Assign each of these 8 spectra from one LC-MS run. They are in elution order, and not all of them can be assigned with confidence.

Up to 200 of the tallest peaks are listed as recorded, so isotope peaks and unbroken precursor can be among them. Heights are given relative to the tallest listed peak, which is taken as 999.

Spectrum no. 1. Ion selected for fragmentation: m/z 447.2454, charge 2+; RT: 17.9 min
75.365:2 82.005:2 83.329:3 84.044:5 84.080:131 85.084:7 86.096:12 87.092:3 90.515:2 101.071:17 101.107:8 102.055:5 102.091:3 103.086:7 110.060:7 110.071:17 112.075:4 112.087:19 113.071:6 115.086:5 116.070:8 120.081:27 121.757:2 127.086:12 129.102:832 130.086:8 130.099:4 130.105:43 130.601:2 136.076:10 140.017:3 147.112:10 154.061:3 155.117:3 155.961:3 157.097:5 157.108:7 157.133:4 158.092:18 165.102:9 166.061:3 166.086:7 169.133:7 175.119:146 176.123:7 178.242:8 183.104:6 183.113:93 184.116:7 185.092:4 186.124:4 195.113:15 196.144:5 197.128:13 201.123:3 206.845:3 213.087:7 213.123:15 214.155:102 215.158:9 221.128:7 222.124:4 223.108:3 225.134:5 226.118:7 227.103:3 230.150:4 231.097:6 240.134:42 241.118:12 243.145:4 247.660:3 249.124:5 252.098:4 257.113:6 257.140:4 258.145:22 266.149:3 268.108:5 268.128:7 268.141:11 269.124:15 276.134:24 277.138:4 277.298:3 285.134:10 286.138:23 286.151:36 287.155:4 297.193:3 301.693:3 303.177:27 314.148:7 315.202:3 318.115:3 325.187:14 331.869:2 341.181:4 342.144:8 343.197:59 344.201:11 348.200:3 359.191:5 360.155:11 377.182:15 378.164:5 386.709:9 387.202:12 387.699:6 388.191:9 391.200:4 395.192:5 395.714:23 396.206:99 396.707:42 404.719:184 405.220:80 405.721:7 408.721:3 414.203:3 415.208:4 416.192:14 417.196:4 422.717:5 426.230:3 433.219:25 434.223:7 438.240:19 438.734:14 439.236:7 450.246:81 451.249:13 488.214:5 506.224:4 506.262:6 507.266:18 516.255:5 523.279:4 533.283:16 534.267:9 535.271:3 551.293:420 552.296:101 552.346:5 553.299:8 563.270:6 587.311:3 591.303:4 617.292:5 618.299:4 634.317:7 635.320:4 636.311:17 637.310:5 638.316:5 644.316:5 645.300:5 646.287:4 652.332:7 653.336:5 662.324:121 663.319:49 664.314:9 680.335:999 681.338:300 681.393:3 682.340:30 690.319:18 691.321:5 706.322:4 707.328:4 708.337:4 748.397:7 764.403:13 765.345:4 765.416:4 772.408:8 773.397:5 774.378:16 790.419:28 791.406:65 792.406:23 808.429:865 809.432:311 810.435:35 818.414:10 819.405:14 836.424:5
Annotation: none
Peptide: none found

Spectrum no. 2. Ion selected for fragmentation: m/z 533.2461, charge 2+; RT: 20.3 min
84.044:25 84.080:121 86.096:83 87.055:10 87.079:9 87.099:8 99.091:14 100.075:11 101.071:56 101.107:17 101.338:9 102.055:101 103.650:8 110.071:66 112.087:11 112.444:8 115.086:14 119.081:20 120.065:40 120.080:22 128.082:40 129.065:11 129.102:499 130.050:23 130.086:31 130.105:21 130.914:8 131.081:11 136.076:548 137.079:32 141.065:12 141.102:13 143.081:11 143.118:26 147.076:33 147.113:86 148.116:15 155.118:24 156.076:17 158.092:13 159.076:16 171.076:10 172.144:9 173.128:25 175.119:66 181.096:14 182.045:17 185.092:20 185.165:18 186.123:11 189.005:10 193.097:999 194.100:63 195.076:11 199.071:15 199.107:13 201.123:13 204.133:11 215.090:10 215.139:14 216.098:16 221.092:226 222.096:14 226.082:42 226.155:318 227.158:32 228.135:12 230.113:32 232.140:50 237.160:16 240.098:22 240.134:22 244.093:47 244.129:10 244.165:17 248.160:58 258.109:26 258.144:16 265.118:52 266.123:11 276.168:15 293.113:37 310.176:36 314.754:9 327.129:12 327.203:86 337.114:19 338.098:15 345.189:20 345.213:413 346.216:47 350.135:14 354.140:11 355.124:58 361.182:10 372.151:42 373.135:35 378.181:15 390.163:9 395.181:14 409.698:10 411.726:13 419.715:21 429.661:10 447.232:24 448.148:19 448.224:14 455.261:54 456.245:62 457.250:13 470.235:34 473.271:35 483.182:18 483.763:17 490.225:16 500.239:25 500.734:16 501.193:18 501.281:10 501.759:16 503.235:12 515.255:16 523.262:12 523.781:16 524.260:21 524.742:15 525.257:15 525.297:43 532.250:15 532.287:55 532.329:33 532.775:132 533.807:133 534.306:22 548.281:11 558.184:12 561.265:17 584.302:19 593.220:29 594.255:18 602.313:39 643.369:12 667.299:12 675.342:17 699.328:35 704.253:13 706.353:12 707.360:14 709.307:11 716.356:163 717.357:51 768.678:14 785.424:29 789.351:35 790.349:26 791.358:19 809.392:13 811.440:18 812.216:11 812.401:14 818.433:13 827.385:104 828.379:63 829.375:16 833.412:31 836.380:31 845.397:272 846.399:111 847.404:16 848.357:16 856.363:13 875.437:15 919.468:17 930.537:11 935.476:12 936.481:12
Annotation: 120.065 = y1; 248.160 = y2; 345.213 = y3; 473.271 = y4; 602.313 = y5; 716.356 = y6; 845.397 = y7; 221.092 = b2; 350.135 = b3; 593.220 = b5; 102.055 = y1-H2O; 327.203 = y3-H2O; 455.261 = y4-H2O; 456.245 = y4-NH3; 228.135 = y4-H2O++; 584.302 = y5-H2O; 699.328 = y6-NH3; 827.385 = y7-H2O; 828.379 = y7-NH3; 704.253 = b6-NH3; 193.097 = a2; 216.098 = internal-EN-CO; 226.082 = internal-EN-H2O; 226.155 = internal-PK; 230.113 = internal-EQ-CO; 240.098 = internal-EQ-H2O; 244.093 = internal-EN; 258.109 = internal-EQ; 265.118 = internal-YE-CO; 293.113 = internal-YE; 354.140 = internal-NEQ-H2O; 355.124 = internal-ENE-H2O; 372.151 = internal-NEQ; 373.135 = internal-ENE; 501.193 = internal-ENEQ; 84.044 = Imm-E-H2O; 84.080 = Imm-K-NH3; 87.055 = Imm-N; 101.071 = Imm-Q; 101.107 = Imm-K; 136.076 = Imm-Y; 137.079 = Imm-Y M+1; 194.100 = a2 M+1; 222.096 = b2 M+1; 227.158 = internal-PK M+1; 266.123 = internal-YE-CO M+1; 346.216 = y3 M+1; 457.250 = y4-NH3 M+1; 717.357 = y6 M+1; 829.375 = y7-NH3 M+1; 846.399 = y7 M+1; 847.404 = y7 M+2
Peptide: GYENEQPKT - confident
Modified residues: none
Intensity explained: 61%
Stretches of unproven order: G1-Y2

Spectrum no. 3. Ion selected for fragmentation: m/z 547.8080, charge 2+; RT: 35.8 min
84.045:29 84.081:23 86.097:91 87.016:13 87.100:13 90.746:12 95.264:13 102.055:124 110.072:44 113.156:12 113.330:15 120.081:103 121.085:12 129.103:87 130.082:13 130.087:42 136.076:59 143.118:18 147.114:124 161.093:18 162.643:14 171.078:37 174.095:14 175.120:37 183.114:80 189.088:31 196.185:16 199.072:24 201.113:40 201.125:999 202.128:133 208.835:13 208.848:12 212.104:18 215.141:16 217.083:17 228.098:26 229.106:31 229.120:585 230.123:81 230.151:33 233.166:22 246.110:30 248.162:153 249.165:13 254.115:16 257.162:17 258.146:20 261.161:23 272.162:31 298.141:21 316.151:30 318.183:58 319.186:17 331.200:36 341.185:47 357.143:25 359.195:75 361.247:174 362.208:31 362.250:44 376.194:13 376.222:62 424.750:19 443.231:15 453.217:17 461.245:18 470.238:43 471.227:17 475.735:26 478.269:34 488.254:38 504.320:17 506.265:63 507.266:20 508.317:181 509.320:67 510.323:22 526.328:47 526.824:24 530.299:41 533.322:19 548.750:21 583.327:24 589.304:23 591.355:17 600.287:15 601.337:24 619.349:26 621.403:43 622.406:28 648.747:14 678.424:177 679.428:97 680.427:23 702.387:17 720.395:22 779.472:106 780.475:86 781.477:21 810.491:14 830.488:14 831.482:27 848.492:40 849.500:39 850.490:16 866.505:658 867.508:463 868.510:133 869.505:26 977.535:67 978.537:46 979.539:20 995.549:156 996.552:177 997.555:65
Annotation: 147.114 = y1; 248.162 = y2; 361.247 = y3; 508.317 = y4; 621.403 = y5; 678.424 = y6; 779.472 = y7; 866.505 = y8; 995.549 = y9; 229.120 = b2; 316.151 = b3; 129.103 = y1-H2O; 130.087 = y1-NH3; 230.151 = y2-H2O; 331.200 = y6-NH3++; 848.492 = y8-H2O; 424.750 = y8-H2O++; 977.535 = y9-H2O; 298.141 = b3-H2O; 201.125 = a2; 161.093 = internal-ST-CO; 171.078 = internal-ST-H2O; 189.088 = internal-ST; 199.072 = internal-ES-H2O; 215.141 = internal-LT; 217.083 = internal-ES; 228.098 = internal-STG-H2O; 233.166 = internal-LF-CO; 246.110 = internal-STG; 261.161 = internal-LF; 272.162 = internal-TGL; 318.183 = internal-GLF; 359.195 = internal-STGL; 362.208 = internal-FLT; 84.045 = Imm-E-H2O; 84.081 = Imm-K-NH3; 86.097 = Imm-L/I; 102.055 = Imm-E; 120.081 = Imm-F; 87.100 = Imm-L/I M+1; 121.085 = Imm-F M+1; 202.128 = a2 M+1; 230.123 = b2 M+1; 249.165 = y2 M+1; 319.186 = internal-GLF M+1; 362.250 = y3 M+1; 509.320 = y4 M+1; 510.323 = y4 M+2; 622.406 = y5 M+1; 679.428 = y6 M+1; 680.427 = y6 M+2; 780.475 = y7 M+1; 781.477 = y7 M+2; 849.500 = y8-H2O M+1; 867.508 = y8 M+1; 868.510 = y8 M+2; 978.537 = y9-H2O M+1; 979.539 = y9-H2O M+2; 996.552 = y9 M+1; 997.555 = y9 M+2
Peptide: VESTGLFLTK - confident
Modified residues: none
Intensity explained: 81%
Stretches of unproven order: none

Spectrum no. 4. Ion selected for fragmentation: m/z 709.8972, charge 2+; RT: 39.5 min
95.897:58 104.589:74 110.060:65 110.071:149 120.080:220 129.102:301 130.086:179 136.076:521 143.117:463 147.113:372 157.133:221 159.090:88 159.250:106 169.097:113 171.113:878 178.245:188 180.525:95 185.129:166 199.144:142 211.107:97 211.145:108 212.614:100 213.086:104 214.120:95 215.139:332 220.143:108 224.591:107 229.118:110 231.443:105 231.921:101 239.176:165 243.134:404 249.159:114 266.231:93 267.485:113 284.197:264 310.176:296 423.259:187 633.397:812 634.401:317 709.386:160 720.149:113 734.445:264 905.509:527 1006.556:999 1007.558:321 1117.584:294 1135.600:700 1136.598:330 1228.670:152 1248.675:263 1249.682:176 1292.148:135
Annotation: none
Peptide: unknown

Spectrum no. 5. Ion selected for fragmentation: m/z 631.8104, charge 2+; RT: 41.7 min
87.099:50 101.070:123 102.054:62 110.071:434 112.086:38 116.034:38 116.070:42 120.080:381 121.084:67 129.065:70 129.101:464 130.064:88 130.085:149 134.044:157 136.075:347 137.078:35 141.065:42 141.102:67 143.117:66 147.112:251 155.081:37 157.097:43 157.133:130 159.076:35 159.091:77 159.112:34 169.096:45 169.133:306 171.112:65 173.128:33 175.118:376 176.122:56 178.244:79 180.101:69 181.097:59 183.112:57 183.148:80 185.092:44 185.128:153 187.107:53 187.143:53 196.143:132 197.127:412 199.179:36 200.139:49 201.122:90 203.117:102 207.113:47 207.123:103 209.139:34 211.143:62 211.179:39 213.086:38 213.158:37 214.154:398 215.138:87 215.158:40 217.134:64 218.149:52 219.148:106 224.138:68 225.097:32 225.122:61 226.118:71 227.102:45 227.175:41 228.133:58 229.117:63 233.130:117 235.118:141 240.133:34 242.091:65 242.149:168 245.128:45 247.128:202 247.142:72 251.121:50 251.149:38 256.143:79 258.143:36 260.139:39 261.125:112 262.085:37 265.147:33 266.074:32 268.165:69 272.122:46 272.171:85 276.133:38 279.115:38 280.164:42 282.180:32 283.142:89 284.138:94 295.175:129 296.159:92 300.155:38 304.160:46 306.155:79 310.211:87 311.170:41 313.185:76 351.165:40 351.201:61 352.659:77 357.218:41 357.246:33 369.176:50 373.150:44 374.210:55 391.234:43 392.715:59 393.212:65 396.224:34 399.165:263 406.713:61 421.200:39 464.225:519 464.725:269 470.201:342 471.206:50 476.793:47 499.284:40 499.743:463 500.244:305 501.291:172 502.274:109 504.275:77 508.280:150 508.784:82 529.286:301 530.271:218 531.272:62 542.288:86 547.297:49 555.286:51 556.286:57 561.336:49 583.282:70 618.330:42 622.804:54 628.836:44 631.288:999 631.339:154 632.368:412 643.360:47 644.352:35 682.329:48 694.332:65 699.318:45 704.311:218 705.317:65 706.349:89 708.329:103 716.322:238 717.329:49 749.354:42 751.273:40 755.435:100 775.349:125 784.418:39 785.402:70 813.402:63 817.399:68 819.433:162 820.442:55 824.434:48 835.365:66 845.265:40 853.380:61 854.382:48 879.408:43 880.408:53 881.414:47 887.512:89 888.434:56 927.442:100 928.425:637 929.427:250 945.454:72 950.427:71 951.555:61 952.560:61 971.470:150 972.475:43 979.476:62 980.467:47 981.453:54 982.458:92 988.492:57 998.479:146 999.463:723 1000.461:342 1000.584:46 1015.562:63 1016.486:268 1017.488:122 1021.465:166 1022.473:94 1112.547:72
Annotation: 134.044 = y1; 247.128 = y2; 716.322 = y6; 853.380 = y7; 950.427 = y8; 1021.465 = y9; 242.149 = b2; 313.185 = b3; 547.297 = b5; 644.352 = b6; 945.454 = b8; 1016.486 = b9; 116.034 = y1-H2O; 229.117 = y2-H2O; 300.155 = y3-H2O; 835.365 = y7-H2O; 224.138 = b2-H2O; 225.122 = b2-NH3; 295.175 = b3-H2O; 296.159 = b3-NH3; 393.212 = b4-NH3; 529.286 = b5-H2O; 530.271 = b5-NH3; 265.147 = b5-H2O++; 813.402 = b7-NH3; 406.713 = b7-H2O++; 927.442 = b8-H2O; 928.425 = b8-NH3; 464.225 = b8-H2O++; 998.479 = b9-H2O; 999.463 = b9-NH3; 499.743 = b9-H2O++; 1112.547 = b10-NH3; 556.286 = b10-H2O++; 101.070 = a1; 214.154 = a2; 988.492 = a9; 622.804 = precursor-H2O++; 141.102 = internal-AP-CO; 157.133 = internal-LA-CO; 169.096 = internal-AP; 185.128 = internal-LA; 207.123 = internal-PH-CO; 235.118 = internal-PH; 256.143 = internal-PW-CO; 282.180 = internal-LAP; 284.138 = internal-PW; 306.155 = internal-APH; 373.150 = internal-WDA; 399.165 = internal-PWD; 470.201 = internal-PWDA; 583.282 = internal-PWDAL; 704.311 = internal-PHPWDA; 110.071 = Imm-H; 159.091 = Imm-W; 215.158 = a2 M+1; 464.725 = b8-H2O++ M+1; 471.206 = internal-PWDA M+1; 500.244 = b9-H2O++ M+1; 531.272 = b5-NH3 M+1; 705.317 = internal-PHPWDA M+1; 717.329 = y6 M+1; 854.382 = y7 M+1; 929.427 = b8-NH3 M+1; 1000.461 = b9-NH3 M+1; 1017.488 = b9 M+1; 1022.473 = y9 M+1
Peptide: QLAPHPWDALD - confident
Modified residues: none
Intensity explained: 47%
Stretches of unproven order: Q1-L2, W7-D8

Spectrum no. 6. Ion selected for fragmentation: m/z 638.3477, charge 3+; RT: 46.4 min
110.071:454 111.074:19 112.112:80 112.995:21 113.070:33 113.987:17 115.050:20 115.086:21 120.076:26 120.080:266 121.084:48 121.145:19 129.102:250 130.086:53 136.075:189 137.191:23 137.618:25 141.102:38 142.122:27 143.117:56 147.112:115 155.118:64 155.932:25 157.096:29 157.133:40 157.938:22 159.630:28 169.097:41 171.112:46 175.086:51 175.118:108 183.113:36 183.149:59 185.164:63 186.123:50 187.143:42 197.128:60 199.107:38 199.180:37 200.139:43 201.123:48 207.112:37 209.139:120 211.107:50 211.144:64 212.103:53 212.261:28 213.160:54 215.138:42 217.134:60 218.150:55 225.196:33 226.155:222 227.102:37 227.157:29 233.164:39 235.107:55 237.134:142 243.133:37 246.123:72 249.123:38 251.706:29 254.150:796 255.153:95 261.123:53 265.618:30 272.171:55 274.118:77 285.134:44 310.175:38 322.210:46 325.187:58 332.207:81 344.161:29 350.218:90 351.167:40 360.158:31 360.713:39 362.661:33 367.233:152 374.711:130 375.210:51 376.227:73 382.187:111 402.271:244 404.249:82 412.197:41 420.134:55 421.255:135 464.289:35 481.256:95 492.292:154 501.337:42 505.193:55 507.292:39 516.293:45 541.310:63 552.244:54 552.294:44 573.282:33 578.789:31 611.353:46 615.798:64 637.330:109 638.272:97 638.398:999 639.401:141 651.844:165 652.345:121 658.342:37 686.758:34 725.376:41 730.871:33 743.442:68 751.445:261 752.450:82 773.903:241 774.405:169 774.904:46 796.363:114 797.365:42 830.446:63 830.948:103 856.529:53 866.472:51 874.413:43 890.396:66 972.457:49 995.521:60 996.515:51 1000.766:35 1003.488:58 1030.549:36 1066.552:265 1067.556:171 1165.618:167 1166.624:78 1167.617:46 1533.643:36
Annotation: 147.112 = y1; 218.150 = y2; 404.249 = y4; 541.310 = y5; 751.445 = y7; 376.227 = y7++; 866.472 = y8; 995.521 = y9; 1066.552 = y10; 1165.618 = y11; 651.844 = y12++; 725.376 = y13++; 773.903 = y14++; 830.446 = y15++; 254.150 = b2; 367.233 = b3; 464.289 = b4; 611.353 = b5; 374.711 = b6++; 129.102 = y1-H2O; 130.086 = y1-NH3; 200.139 = y2-H2O; 201.123 = y2-NH3; 573.282 = b10-NH3++; 112.112 = a1; 226.155 = a2; 143.117 = internal-VA-CO; 171.112 = internal-VA; 183.149 = internal-IP-CO; 209.139 = internal-HV-CO; 211.144 = internal-IP; 237.134 = internal-HV; 285.134 = internal-FH; 325.187 = internal-NIP; 382.187 = internal-PFH; 481.256 = internal-PFHV; 552.294 = internal-PFHVA; 110.071 = Imm-H; 120.080 = Imm-F; 111.074 = Imm-H M+1; 121.084 = Imm-F M+1; 227.157 = a2 M+1; 255.153 = b2 M+1; 375.210 = b6++ M+1; 652.345 = y12++ M+1; 752.450 = y7 M+1; 774.405 = y14++ M+1; 774.904 = y14++ M+2; 830.948 = y15++ M+1; 1067.556 = y10 M+1; 1166.624 = y11 M+1; 1167.617 = y11 M+2
Peptide: [Delta:H(2)C(2)]-INIPFHVAEDPLHSVAK - probable
Modified residues: an acetaldehyde adduct on the N-terminus
Intensity explained: 53%
Protein: Cell shape-determining protein MreB (mreB, A0A0S3ULS5)
Protein positions: 319-335
Organism: Prevotella intermedia
Stretches of unproven order: I1-N2, P11-L12, S14-V15

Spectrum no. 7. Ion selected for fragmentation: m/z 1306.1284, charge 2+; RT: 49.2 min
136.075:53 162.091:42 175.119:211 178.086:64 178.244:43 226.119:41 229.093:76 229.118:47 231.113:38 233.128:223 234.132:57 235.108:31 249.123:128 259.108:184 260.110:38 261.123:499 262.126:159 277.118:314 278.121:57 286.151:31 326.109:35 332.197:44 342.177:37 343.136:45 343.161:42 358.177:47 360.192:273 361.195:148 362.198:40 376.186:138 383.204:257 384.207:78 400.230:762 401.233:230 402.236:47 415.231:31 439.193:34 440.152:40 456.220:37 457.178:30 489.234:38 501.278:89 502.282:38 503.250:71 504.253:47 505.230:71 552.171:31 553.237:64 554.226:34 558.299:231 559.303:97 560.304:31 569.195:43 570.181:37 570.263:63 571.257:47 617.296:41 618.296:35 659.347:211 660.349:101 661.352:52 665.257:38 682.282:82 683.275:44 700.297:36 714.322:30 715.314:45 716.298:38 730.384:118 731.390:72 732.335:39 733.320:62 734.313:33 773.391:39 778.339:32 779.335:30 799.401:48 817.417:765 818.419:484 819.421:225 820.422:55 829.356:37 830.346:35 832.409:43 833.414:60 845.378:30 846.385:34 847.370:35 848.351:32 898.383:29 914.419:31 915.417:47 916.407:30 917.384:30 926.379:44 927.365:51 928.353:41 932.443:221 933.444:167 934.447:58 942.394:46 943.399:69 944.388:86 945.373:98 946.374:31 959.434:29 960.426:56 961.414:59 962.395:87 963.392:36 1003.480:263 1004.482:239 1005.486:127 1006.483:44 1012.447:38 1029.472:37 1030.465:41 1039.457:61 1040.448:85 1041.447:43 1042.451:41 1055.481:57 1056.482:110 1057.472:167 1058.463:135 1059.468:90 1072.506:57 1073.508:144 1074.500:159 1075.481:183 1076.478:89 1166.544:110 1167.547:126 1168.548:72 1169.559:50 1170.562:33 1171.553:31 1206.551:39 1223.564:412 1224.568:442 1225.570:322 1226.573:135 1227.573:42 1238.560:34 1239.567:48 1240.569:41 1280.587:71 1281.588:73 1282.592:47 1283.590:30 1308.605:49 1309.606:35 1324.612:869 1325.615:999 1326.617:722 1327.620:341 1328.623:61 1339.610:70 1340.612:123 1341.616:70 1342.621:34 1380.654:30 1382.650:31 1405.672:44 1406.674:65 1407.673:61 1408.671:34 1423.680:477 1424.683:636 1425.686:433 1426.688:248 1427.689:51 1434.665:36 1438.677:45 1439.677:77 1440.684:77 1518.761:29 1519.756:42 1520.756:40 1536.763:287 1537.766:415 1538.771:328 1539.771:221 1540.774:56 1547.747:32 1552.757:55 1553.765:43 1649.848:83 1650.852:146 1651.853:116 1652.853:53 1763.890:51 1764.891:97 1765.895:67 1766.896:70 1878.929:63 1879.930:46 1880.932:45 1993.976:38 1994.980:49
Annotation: 175.119 = y1; 400.230 = y3; 501.278 = y4; 558.299 = y5; 659.347 = y6; 730.384 = y7; 817.417 = y8; 932.443 = y9; 1003.480 = y10; 1166.544 = y11; 1223.564 = y12; 1324.612 = y13; 1423.680 = y14; 1536.763 = y15; 1649.848 = y16; 1763.890 = y17; 235.108 = b2; 734.313 = b6; 848.351 = b7; 962.395 = b8; 1075.481 = b9; 286.151 = y2-NH3; 383.204 = y3-NH3; 799.401 = y8-H2O; 915.417 = y9-NH3; 1405.672 = y14-H2O; 1518.761 = y15-H2O; 716.298 = b6-H2O; 830.346 = b7-H2O; 944.388 = b8-H2O; 945.373 = b8-NH3; 1057.472 = b9-H2O; 1058.463 = b9-NH3; 226.119 = internal-PQ; 229.093 = internal-NN; 342.177 = internal-NNL; 343.136 = internal-NNN; 343.161 = internal-AVD[Carbamidomethyl]; 456.220 = internal-NNNL; 457.178 = internal-NNNN; 136.075 = Imm-Y; 384.207 = y3-NH3 M+1; 401.233 = y3 M+1; 402.236 = y3 M+2; 502.282 = y4 M+1; 559.303 = y5 M+1; 560.304 = y5 M+2; 660.349 = y6 M+1; 661.352 = y6 M+2; 731.390 = y7 M+1; 818.419 = y8 M+1; 819.421 = y8 M+2; 820.422 = y8 M+3; 933.444 = y9 M+1; 934.447 = y9 M+2; 946.374 = b8-NH3 M+1; 963.392 = b8 M+1; 1004.482 = y10 M+1; 1005.486 = y10 M+2; 1006.483 = y10 M+3; 1059.468 = b9-NH3 M+1; 1076.478 = b9 M+1; 1167.547 = y11 M+1; 1168.548 = y11 M+2; 1169.559 = y11 M+3; 1224.568 = y12 M+1; 1225.570 = y12 M+2; 1226.573 = y12 M+3; 1325.615 = y13 M+1; 1326.617 = y13 M+2; 1327.620 = y13 M+3; 1406.674 = y14-H2O M+1; 1407.673 = y14-H2O M+2; 1408.671 = y14-H2O M+3; 1424.683 = y14 M+1; 1425.686 = y14 M+2; 1426.688 = y14 M+3; 1519.756 = y15-H2O M+1; 1520.756 = y15-H2O M+2; 1537.766 = y15 M+1; 1538.771 = y15 M+2; 1539.771 = y15 M+3; 1650.852 = y16 M+1; 1651.853 = y16 M+2; 1652.853 = y16 M+3; 1764.891 = y17 M+1; 1765.895 = y17 M+2; 1766.896 = y17 M+3
Peptide: YAVD[Carbamidomethyl]NNNNLLVTGYADSATGTPQR - possible; or [Carbamidomethyl]-YAVDNNNNLLVTGYADSATGTPQR - unlikely
The doubt is over which residue is modified.

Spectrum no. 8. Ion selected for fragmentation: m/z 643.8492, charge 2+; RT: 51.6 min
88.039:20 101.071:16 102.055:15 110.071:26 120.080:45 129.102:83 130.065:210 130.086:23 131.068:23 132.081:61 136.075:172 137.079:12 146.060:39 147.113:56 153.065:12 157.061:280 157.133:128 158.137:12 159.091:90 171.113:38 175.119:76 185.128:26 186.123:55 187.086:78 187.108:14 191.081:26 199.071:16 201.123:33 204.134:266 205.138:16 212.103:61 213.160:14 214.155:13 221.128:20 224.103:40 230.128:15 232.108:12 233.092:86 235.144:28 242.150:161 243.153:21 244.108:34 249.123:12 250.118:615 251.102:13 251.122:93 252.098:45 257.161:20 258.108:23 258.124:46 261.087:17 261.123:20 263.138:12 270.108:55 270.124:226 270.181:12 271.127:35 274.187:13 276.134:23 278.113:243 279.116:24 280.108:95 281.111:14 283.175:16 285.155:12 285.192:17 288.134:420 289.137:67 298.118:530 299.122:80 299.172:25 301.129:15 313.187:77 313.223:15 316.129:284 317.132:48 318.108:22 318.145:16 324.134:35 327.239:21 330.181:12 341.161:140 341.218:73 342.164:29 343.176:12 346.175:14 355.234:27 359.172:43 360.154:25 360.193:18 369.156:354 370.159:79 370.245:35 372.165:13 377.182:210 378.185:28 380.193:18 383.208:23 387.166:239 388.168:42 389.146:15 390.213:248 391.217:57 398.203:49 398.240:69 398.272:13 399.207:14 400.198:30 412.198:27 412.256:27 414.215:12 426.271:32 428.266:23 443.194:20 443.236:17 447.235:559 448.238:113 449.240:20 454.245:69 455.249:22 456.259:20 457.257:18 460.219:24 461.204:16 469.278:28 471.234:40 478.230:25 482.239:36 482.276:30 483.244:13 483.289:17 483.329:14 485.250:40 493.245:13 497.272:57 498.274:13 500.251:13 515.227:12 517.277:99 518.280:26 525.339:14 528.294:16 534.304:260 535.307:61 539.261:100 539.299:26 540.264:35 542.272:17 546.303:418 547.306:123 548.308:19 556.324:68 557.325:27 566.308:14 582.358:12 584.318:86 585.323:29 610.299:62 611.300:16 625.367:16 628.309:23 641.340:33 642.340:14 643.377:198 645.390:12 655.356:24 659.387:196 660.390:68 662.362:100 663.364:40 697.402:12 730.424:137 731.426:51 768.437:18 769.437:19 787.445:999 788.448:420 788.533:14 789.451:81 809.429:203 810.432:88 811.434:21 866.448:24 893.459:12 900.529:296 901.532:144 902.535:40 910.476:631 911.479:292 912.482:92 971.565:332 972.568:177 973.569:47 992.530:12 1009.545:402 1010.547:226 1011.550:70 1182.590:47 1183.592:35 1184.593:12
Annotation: none
Peptide: no peptide assigned

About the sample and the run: Sample organism: Prevotella intermedia ATCC 25611 = DSM 20706. Recorded for this sample: strain: ATCC 25611; medium: brain-heart infusion and tryptic soy broth with hemin, vitamin K and cysteine; time: 24 h growth. Digested with trypsin. The spectra were recorded on Orbitrap Fusion Lumos.